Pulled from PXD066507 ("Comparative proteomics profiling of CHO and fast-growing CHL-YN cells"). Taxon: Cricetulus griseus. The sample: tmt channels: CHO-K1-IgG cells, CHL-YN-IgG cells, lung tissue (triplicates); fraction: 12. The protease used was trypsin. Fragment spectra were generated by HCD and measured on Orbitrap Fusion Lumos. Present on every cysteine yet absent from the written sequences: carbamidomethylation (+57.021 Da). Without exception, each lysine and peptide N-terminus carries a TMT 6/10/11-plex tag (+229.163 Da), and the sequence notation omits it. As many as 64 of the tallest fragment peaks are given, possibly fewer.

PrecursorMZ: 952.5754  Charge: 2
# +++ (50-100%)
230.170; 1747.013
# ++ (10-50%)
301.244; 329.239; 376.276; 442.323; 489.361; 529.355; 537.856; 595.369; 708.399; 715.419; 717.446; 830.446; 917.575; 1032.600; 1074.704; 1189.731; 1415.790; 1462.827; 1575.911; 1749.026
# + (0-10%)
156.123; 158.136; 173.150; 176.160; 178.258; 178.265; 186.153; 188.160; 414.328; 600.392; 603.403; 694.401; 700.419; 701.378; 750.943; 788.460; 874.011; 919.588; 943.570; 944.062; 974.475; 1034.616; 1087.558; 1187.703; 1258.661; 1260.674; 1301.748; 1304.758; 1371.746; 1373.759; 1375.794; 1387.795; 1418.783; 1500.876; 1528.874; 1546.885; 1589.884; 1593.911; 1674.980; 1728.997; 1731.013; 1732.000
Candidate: VLSADDKNNIK
Confidence: secure
Modifications: only the fixed ones | Molecular formula: C75[13C]12H149N18[15N]3O25 | Monoisotopic mass: 1903.1347 Da | Mass error: +0.8 ppm | Explained intensity: 66% | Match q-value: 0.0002 | Residues whose order the peaks leave open: none
Assigned peaks:
ion	m/z
cleaved tag	230.17
b(1)	329.24
a(1)	301.24
y(1)	376.28
y(5)	1074.70
b(6)	830.45
b(2)	442.32
b(5)	715.42
y(5)++	537.86
b(9)	1415.79
y(6)	1189.73
y(10)	1575.91
y(9)	1462.83
b(9)++	708.40
b(3)	529.36
y(4)	717.45
y(2)	489.36
y(6)++	595.37
y(3)	603.40
b(8)	1301.75
parent-NH3++	944.06
b(10)	1528.87
parent-H2O++	943.57
y(10)++	788.46
y(7)	1304.76
y(8)	1375.79
a(10)	1500.88
b(7)	1187.70
b(4)	600.39
a(2)	414.33
int DKNN	701.38
y(4)-NH3	700.42
a(9)	1387.80